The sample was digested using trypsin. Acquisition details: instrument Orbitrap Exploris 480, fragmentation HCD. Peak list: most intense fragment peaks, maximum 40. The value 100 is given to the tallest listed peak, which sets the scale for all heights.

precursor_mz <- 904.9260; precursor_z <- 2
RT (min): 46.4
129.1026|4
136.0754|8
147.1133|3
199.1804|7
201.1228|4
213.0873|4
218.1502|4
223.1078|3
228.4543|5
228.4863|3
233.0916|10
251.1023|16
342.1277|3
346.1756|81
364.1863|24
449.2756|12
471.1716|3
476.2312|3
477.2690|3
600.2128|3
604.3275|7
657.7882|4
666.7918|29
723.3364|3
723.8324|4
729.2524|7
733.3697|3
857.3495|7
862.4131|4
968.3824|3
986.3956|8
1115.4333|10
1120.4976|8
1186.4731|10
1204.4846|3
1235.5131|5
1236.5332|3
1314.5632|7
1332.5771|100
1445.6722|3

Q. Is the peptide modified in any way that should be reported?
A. No reportable modification.

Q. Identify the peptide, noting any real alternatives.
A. YSLIPDEEEEKEEAK
Assignment confidence: 0.99
Not ruled out: none

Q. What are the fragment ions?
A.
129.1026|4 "y1-H2O+"
136.0754|8 "imm Y"
147.1133|3 "y1+"
199.1804|7 "unassigned"
201.1228|4 "y2-NH3+"
213.0873|4 "int PD"
218.1502|4 "y2+"
223.1078|3 "a2+"
228.4543|5 "unassigned"
228.4863|3 "unassigned"
233.0916|10 "b2-H2O+"
251.1023|16 "b2+"
342.1277|3 "int PDE"
346.1756|81 "b3-H2O+"
364.1863|24 "b3+"
449.2756|12 "a4+"
471.1716|3 "int PDEE"
476.2312|3 "y4+"
477.2690|3 "b4+"
600.2128|3 "int PDEEE"
604.3275|7 "y5+"
657.7882|4 "y11-H2O++"
666.7918|29 "y11++"
723.3364|3 "y12++"
723.8324|4 "y12++ isotope"
729.2524|7 "int PDEEEE"
733.3697|3 "y6+"
857.3495|7 "unassigned"
862.4131|4 "y7+"
968.3824|3 "unassigned"
986.3956|8 "unassigned"
1115.4333|10 "unassigned"
1120.4976|8 "y9+"
1186.4731|10 "unassigned"
1204.4846|3 "unassigned"
1235.5131|5 "y10+"
1236.5332|3 "unassigned"
1314.5632|7 "y11-H2O+"
1332.5771|100 "y11+"
1445.6722|3 "y12+"

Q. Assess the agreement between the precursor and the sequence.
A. The expected m/z is 904.9255, making the error +0.6 ppm.